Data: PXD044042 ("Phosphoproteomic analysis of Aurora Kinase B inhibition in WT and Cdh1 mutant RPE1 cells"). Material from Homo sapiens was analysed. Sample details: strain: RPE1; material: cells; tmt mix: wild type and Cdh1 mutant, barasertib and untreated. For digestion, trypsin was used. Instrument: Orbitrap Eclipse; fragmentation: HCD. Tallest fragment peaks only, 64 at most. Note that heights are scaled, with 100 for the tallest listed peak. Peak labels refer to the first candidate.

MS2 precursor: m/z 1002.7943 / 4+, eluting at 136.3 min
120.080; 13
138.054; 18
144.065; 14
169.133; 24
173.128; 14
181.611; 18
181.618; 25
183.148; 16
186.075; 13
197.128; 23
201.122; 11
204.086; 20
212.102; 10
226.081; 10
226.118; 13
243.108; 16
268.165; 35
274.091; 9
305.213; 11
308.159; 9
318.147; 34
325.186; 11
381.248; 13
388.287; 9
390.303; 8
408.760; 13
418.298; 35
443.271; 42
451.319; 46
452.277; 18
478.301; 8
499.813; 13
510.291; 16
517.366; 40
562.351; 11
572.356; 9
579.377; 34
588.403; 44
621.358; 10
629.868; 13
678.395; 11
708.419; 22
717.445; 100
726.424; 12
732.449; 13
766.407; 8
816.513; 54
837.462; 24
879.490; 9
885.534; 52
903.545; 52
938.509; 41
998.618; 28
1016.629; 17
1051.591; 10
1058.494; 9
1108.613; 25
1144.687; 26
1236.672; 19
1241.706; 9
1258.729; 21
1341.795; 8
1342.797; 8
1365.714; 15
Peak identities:
- y1, 451.32
- y2, 579.38
- y3, 708.42
- y4, 837.46
- y5, 938.51
- y6, 1051.59
- y7, 1108.61
- y9, 1236.67
- y10, 1365.71
- b1, 418.30
- b2, 517.37
- b3, 588.40
- b4, 717.45
- b5, 816.51
- b6, 903.55
- b7, 1016.63
- b8, 1144.69
- b9, 1258.73
- y2-17, 562.35
- b6-18, 885.53
- b7-18, 998.62
- b9-17, 1241.71
- a1, 390.30
- internal PV-28, 169.13
- internal SL-28, 173.13
- internal PV, 197.13
- internal SL, 201.12
- internal NP, 212.10
- internal QN, 243.11
- internal PVA, 268.17
- internal NPL, 325.19
- internal LPVA, 381.25
- internal PLPVA, 478.30
- internal PVALE, 510.29
- F immonium, 120.08
- cleaved tag, 305.21
Rank 1: (+304.21)-LVAEVSLQNPLPVALEGC(+57.02)TFTVEGAGLTEEQK(+304.21)
Confidence: 99%
Other possibilities: none
Elemental formula: C165[13C]14H293N39[15N]4O57S; Monoisotopic mass: 4007.1422 Da; Precursor error: +1.5 ppm; Bonds covered: 18 of 31; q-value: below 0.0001; Species: Homo sapiens; Neutral mass: 4007.148 Da